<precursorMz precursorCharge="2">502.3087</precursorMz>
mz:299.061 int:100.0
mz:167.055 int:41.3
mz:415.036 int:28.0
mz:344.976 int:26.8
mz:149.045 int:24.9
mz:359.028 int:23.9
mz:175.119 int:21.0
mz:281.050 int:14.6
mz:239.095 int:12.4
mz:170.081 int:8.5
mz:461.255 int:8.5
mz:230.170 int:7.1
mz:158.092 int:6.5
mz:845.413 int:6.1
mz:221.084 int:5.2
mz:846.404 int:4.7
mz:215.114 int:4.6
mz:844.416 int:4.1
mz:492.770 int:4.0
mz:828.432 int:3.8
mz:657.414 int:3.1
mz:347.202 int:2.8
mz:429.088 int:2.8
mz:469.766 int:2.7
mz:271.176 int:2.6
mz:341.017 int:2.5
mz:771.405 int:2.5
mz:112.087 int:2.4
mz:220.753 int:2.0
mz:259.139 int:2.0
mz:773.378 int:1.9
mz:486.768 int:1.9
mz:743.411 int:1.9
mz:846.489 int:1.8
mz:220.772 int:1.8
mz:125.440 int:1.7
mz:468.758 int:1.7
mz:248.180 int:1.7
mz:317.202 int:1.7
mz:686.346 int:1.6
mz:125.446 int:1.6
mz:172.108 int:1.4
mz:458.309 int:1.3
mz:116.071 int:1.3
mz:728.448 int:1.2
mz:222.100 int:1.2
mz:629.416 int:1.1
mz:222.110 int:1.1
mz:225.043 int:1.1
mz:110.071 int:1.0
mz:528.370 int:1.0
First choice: K[+229.1629]GLEATR
Conf.: 0.25
Not ruled out: [+229.1629]-KGLEATR (prob. 0.20)
The site of the modification is ambiguous.
Observed mass: 1002.603 Da
Peak identities (first sequence): 175.119 -> y1, 347.202 -> y3, 528.370 -> b3, 657.414 -> b4, 728.448 -> b5, 158.092 -> y1-NH3, 259.139 -> y2-NH3, 629.416 -> a4, 112.087 -> imm(R-NH3), 230.170 -> tag ion

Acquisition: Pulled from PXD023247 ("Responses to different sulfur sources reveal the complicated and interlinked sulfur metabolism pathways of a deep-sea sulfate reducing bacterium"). Sample organism: Oceanidesulfovibrio marinus. Enzymatic digestion was performed using trypsin. Acquisition details: instrument Q Exactive Plus, fragmentation HCD.